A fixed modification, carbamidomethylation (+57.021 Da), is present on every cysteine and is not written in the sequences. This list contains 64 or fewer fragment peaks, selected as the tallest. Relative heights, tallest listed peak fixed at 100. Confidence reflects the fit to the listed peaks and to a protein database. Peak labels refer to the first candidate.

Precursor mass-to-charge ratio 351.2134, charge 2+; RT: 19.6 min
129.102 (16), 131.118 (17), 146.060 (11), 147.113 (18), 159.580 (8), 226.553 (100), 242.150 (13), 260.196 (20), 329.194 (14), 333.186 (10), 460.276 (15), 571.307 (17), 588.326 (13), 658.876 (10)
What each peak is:
147.113 y1 +K
460.276 y4 +LAE
588.326 y6 +AG
242.150 b3 +IAG
129.102 y1-H2O
571.307 y6-NH3
What it could be:
- IAGLAEK (80%)

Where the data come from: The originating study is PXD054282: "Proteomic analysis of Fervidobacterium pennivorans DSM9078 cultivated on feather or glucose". In terms of species, the sample is from Fervidobacterium pennivorans DSM 9078. Conditions of this sample: strain: DSM 9078; genome: CP003260. The sample was digested using trypsin. The instrument used was Orbitrap Exploris 480.